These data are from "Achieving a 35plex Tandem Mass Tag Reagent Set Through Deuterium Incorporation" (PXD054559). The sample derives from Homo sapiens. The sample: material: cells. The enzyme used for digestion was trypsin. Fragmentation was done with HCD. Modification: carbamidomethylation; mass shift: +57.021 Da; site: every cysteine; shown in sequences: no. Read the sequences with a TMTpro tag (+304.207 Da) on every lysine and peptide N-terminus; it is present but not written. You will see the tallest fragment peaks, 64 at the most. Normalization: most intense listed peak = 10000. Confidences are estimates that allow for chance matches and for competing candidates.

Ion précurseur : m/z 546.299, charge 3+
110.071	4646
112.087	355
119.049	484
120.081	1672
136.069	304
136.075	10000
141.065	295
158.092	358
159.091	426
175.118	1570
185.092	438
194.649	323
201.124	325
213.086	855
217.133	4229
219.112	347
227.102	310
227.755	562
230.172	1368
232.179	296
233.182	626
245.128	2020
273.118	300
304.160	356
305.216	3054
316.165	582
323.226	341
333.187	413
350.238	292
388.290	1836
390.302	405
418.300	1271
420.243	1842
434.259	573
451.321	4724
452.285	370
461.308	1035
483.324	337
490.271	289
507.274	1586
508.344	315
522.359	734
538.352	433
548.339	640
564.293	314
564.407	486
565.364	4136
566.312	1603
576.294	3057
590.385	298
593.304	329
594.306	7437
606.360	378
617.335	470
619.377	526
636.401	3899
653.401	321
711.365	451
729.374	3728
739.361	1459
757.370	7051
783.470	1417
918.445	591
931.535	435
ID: DSSYPFANK - firm, 99%
Intensity explained: 71% | Precursor neutral mass: 1635.875 Da | Order not shown by the fragments: none
Interpreted peaks: 451.321 y1, 565.364 y2, 636.401 y3, 783.470 y4, 420.243 b1, 507.274 b2, 594.306 b3, 757.370 b4, 548.339 y2-17, 619.377 y3-17, 576.294 b3-18, 739.361 b4-18, 566.312 a3, 729.374 a4, 217.133 int. PF-28, 219.112 int. FA, 245.128 int. PF, 316.165 int. PFA, 120.081 immonium F, 136.075 immonium Y, 305.216 tag ion